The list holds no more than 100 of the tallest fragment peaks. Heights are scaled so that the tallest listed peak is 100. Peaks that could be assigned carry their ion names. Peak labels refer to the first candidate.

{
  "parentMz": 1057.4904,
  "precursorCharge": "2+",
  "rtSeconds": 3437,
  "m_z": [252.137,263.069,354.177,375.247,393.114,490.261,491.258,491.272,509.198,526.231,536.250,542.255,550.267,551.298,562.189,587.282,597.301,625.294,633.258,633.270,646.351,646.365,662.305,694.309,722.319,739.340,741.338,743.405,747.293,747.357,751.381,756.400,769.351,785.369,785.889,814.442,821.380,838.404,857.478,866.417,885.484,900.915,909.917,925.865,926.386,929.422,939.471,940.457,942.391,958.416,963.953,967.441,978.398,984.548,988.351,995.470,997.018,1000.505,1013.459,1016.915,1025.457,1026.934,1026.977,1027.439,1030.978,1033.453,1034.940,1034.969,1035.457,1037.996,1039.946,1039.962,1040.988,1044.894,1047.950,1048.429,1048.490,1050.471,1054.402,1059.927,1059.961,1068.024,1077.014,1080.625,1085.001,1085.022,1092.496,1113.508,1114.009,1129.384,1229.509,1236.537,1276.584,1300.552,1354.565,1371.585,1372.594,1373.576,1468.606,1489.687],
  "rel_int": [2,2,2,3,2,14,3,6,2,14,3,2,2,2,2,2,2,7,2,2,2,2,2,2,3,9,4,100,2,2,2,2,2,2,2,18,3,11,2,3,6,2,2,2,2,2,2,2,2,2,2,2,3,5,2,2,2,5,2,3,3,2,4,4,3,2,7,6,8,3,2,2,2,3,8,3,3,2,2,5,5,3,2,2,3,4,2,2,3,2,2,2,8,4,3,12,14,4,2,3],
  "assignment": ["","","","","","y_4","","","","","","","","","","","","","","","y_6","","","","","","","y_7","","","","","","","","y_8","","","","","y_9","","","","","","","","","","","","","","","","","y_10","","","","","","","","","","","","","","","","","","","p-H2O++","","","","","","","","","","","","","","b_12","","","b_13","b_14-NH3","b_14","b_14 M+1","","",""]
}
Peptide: [+27.9949]-GQVGGDVNVEMDAAPGVDLSR, probability 40%
Observed mass: 2112.966 Da

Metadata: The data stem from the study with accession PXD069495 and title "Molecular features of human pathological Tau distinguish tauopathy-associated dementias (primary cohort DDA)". Sample from Homo sapiens. Sample conditions: material: cerebral cortex; clinical group: chronic traumatic encephalopathy; extract: sarkosyl-insoluble fraction. The digestion used trypsin. Which instrument? timsTOF Pro.